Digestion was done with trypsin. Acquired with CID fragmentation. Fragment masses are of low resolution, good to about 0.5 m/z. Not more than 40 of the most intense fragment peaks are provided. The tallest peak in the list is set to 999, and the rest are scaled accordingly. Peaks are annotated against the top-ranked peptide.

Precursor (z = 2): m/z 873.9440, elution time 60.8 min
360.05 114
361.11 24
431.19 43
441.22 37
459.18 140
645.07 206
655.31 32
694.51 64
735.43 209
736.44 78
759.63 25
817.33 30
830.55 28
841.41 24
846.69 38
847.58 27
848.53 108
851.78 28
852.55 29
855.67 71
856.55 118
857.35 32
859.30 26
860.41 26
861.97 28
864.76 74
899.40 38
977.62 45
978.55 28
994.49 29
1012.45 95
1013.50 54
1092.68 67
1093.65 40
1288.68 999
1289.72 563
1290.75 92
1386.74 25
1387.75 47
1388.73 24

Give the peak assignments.
735.43 → y6
848.53 → y7
977.62 → y8
1092.68 → y9
1288.68 → y11
645.07 → y11++
1387.75 → y12
694.51 → y12++
360.05 → b3
459.18 → b4
655.31 → b6
899.40 → b8
1012.45 → b9
1386.74 → b12
830.55 → y7-H2O
441.22 → b4-H2O
994.49 → b9-H2O
431.19 → a4
736.44 → y6 iso1
978.55 → y8 iso1
1013.50 → b9 iso1
1093.65 → y9 iso1
1289.72 → y11 iso1
1388.73 → y12 iso1

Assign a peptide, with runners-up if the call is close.
TEEVPVDELPNYITK
ID confidence: 99%

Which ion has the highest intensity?
That's y11 at m/z 1288.68, in other words the last 11 residues (PVDELPNYITK), charge 1+.

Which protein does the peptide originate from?
Small GTP-binding protein domain-containing protein (SAMN02745229_01126, A0A1M5WR18, Butyrivibrio fibrisolvens), residues 107 to 121.